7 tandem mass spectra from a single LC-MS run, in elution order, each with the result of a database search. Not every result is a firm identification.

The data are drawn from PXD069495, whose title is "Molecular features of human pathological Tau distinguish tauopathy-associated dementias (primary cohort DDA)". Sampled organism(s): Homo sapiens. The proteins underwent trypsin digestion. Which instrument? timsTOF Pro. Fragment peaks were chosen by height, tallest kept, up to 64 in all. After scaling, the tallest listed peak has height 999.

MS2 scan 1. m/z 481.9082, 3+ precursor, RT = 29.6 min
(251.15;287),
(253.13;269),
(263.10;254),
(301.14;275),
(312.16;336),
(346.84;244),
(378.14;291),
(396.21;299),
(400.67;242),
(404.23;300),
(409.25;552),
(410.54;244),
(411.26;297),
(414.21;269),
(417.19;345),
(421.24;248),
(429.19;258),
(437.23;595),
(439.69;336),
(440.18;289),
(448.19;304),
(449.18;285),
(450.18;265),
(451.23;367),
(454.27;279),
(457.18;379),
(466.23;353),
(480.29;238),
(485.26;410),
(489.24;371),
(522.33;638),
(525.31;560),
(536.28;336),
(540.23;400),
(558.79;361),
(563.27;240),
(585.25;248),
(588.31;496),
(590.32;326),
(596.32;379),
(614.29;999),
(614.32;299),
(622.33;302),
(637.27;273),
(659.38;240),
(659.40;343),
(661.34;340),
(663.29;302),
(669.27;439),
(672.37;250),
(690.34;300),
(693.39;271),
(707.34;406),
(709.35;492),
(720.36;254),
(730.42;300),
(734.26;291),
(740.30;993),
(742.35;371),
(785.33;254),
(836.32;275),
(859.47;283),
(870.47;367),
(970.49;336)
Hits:
- NT(-18.01)MGAQEAHIYVK - 80%
Precursor neutral mass: 1442.703 Da
Peak assignments: {"y3": 409.25, "a5": 429.19, "b5": 457.18, "y8-H2O++": 485.26, "y4": 522.33, "b6": 585.25, "y5": 659.38, "y6": 730.42, "b8": 785.33, "y7": 859.47, "y8-NH3": 970.49}

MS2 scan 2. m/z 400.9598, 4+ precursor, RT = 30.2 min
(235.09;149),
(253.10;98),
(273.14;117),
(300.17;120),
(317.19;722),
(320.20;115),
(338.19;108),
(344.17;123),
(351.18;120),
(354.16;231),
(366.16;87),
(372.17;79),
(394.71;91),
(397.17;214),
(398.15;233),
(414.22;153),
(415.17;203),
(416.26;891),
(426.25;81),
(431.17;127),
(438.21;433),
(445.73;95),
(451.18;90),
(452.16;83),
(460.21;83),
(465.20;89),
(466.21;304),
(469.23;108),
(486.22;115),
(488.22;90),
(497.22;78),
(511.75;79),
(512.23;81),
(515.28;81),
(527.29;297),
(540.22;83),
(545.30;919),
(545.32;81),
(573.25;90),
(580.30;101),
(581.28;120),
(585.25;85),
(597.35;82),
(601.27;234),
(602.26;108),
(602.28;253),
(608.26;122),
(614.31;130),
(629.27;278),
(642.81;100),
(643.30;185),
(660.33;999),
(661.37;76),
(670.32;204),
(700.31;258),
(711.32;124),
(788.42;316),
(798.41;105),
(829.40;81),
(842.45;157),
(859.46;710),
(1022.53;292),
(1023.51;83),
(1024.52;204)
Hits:
- IDVNHYAKDEVAAR - 99%
Elemental formula: C69H109N21O23; Mass error: +6.0 ppm; Precursor neutral mass: 1599.810 Da
Peak assignments: {"y3-NH3": 300.17, "y3": 317.19, "internal-VNH": 351.18, "internal-HYA": 372.17, "y7++": 394.71, "internal-NHY": 415.17, "y4": 416.26, "internal-DVNH": 466.21, "y5-H2O": 527.29, "y5": 545.30, "y10++": 580.30, "b11++": 642.81, "y6-NH3": 643.30, "y6": 660.33, "y7": 788.42, "y8-NH3": 842.45, "y8": 859.46, "y9": 1022.53}

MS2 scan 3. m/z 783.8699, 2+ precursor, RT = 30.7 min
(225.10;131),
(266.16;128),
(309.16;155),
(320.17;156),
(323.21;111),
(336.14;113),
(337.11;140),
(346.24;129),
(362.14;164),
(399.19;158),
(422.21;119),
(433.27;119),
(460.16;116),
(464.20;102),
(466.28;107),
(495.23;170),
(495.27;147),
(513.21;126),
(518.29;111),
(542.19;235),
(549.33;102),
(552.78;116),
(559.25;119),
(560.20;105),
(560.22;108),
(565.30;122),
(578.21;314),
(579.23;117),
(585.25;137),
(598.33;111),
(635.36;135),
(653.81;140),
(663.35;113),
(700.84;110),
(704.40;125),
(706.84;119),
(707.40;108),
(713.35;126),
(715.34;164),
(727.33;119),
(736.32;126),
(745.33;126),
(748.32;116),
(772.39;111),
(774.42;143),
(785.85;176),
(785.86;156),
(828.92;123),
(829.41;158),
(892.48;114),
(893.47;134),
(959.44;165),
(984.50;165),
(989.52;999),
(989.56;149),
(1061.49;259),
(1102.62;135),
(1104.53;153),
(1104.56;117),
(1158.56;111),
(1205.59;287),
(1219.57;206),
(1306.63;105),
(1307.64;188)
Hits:
- METTDPSTASSLQAK - 90%
Elemental formula: C63H107N17O27S; Mass error: +0.6 ppm; Precursor neutral mass: 1565.725 Da
Peak assignments: {"b3": 362.14, "y10++": 495.27, "y11++": 552.78, "b5-H2O": 560.20, "b5": 578.21, "y7": 704.40, "y9": 892.48, "y10": 989.52, "y11": 1104.56, "y12": 1205.59, "y13": 1306.63}

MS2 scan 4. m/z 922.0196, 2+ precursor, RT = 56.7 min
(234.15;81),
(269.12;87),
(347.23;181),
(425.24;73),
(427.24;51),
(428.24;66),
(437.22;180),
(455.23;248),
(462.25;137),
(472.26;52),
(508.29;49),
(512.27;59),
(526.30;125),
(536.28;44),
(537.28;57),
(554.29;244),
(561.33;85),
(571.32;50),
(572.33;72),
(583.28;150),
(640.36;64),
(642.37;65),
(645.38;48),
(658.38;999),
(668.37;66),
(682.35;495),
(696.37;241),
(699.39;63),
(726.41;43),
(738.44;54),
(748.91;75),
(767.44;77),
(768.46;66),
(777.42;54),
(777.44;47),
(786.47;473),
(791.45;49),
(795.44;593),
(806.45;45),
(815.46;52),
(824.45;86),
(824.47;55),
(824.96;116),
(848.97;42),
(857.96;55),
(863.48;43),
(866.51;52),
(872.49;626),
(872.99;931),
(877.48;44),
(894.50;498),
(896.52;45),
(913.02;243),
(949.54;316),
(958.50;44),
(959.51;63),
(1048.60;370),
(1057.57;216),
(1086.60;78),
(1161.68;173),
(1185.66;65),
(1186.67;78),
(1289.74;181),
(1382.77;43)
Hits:
- VPGGGSVQIVYKPVDLSK - 99%
Elemental formula: C84H139N21O25; Mass error: -0.2 ppm; Precursor neutral mass: 1842.025 Da
Peak assignments: {"y2": 234.15, "internal-PGGG": 269.12, "y3": 347.23, "internal-PVDL": 425.24, "b6-H2O": 437.22, "b6": 455.23, "y4": 462.25, "internal-PVDLS": 512.27, "b7-H2O": 536.28, "b7": 554.29, "y5": 561.33, "y6-H2O": 640.36, "y11++": 645.38, "y6": 658.38, "b8": 682.35, "y13++": 738.44, "b15++": 748.91, "a9": 767.44, "y7-H2O": 768.46, "b9-H2O": 777.42, "y7": 786.47, "b9": 795.44, "y16-NH3++": 815.46, "b17++": 848.97, "y17-H2O++": 863.48, "a10": 866.51, "y17++": 872.49, "y17++ 13C": 872.99, "b10-NH3": 877.48, "b10": 894.50, "p-H2O++": 913.02, "y8": 949.54, "y9": 1048.60, "b11": 1057.57, "y10": 1161.68, "b12": 1185.66, "y11": 1289.74}

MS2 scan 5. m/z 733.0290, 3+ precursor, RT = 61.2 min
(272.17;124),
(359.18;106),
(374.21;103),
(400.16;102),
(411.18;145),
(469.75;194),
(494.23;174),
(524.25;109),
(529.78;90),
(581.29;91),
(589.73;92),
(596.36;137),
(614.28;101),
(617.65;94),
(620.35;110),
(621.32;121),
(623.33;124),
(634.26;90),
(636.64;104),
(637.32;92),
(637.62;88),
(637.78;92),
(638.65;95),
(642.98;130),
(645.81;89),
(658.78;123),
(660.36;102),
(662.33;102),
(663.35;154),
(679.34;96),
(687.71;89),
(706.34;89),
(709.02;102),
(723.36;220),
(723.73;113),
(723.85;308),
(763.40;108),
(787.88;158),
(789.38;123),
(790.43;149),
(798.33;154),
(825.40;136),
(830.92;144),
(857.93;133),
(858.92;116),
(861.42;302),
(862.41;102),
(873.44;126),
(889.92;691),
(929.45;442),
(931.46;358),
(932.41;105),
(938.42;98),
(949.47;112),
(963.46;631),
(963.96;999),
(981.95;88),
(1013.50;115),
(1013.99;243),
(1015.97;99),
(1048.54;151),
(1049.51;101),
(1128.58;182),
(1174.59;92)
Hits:
- TAVFGFETSEAKGPDGM(+15.99)ALPR - 75%
- TAVFGFETSEAKGPDGMALP(+15.99)R - 15%
These differ only in where the modification sits.
Precursor neutral mass: 2196.065 Da
Peak assignments, taking the likeliest candidate: {"y6-CH4SO": 596.36, "b6": 623.33, "y6": 660.36, "y14++": 723.36, "y15++": 787.88, "y17-CH4SO++": 857.93, "y16++": 861.42, "y17++": 889.92, "y9": 929.45, "b19++": 963.46, "b19++ 13C": 963.96, "y11": 1128.58}

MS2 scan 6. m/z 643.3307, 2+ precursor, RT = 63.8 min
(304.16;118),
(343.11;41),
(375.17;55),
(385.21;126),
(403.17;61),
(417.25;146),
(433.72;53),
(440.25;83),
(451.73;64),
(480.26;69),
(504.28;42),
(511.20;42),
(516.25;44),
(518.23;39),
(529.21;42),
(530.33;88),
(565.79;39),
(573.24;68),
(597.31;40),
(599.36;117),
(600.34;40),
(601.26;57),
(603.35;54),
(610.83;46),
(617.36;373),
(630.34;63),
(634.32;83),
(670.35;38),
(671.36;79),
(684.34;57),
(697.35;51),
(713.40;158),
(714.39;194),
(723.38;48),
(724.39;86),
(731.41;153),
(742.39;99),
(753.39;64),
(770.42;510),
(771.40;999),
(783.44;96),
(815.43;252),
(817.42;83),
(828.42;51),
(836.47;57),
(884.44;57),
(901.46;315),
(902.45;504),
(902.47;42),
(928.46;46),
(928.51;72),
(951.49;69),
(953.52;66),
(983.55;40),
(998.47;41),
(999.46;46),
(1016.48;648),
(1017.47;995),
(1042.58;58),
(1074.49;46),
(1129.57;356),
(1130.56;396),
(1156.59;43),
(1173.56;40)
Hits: not identified
Precursor neutral mass: 1284.647 Da

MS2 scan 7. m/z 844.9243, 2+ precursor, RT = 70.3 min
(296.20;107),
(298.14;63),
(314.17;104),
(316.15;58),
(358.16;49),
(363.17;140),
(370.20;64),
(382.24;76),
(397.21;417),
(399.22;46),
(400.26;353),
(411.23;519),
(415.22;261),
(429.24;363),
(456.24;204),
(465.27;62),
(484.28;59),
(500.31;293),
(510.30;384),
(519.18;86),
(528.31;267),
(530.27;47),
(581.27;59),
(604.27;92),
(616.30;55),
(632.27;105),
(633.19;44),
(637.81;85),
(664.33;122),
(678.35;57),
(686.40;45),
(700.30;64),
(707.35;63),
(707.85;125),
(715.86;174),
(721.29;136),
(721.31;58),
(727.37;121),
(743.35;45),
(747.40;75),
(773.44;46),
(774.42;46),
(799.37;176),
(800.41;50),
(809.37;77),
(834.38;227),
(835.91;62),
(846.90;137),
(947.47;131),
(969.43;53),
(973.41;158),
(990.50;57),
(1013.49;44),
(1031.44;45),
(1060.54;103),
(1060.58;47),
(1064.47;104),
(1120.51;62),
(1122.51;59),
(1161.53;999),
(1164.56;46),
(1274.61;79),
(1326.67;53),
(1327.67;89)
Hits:
- VDVTLPSSYHGAVC(+71.04)GL - 75%
Precursor neutral mass: 1687.834 Da
Peak assignments: {"internal-DVT-H2O": 298.14, "b3": 314.17, "internal-DVT": 316.15, "y3": 363.17, "b4-H2O": 397.21, "b4": 415.22, "internal-DVTL": 429.24, "a5": 500.31, "b5-H2O": 510.30, "b5": 528.31, "y11++": 581.27, "y12++": 637.81, "p-H2O++": 835.91, "y10": 1064.47, "y11": 1161.53, "y12": 1274.61, "b13": 1326.67}